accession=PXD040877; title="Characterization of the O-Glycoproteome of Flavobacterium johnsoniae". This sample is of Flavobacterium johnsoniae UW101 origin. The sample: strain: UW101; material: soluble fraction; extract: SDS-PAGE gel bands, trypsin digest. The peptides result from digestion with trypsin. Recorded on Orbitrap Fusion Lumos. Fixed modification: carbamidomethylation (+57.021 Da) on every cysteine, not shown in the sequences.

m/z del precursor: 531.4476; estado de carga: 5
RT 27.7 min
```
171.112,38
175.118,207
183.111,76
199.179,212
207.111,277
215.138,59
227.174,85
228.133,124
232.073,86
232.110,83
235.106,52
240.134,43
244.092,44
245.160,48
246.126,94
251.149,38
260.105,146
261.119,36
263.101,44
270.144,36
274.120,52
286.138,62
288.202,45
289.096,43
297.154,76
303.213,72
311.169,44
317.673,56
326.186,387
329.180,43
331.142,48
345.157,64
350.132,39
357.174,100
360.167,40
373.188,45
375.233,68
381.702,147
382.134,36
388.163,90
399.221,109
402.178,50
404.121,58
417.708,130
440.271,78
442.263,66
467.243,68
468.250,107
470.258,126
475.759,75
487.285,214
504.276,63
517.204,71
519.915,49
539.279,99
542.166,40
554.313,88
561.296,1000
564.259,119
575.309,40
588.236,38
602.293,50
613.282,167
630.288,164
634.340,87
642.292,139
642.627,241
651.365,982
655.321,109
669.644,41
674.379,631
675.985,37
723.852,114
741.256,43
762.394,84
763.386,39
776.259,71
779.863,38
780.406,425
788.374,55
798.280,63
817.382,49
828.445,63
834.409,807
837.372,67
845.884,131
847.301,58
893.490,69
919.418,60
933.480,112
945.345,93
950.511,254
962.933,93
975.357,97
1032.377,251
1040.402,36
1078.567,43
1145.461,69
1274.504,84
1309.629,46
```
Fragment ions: y5 651.37 | y6 780.41 | y5(2+) 326.19 | internal-SF-CO 207.11 | y8 950.51 | y16(3+) isotope 642.63 | a2 199.18 | y1 175.12 | y15(3+) 613.28 | b6 630.29 | y6-H2O(2+) 381.70 | internal-CV 260.11 | y16(3+) 642.29 | y14(2+) 845.88 | b5 470.26 | y14(3+) 564.26 | y12(2+) 723.85 | y8-NH3 933.48 | y11(2+) 655.32 | b4 399.22 | internal-LGDA 357.17 | y16(2+) 962.93 | y4 554.31 | y5-NH3 634.34 | internal-AC 232.07 | b2 227.17 | y6-H2O 762.39 | internal-CV-CO 232.11 | y3 440.27 | y8(2+) 475.76 | y2 303.21 | y7 893.49 | y8-NH3(2+) 467.24 | y14-NH3(2+) 837.37 | a5 442.26 | internal-LGD 286.14 | y15(2+) 919.42 | internal-GDAC 404.12 | y5-NH3(2+) 317.67 | y13(2+) 788.37 | internal-SF 235.11 | a6 602.29 | internal-ACV 331.14 | y11 1309.63 | internal-FD 263.10 | internal-GDA 244.09 | y9 1078.57 | y10(2+) 575.31 | internal-DEHC 542.17 | y6-NH3 763.39 | internal-SFD 350.13 | y13-NH3(2+) 779.86 | internal-LG 171.11 | internal-DEH 382.13
Possible sequences:
- LLGDACVSFDEHCAQGIEPNHKR: 99%
PTMs: only the fixed ones; Theoretical neutral mass: 2652.2173 Da; Error: -5.9 ppm; Backbone bonds with an ion: 20 of 22; Source protein: Fumarate hydratase class II (fumC, A5FAJ1); Location: 376-398; Protein's organism: Flavobacterium johnsoniae; Order not shown by the fragments: G3-D4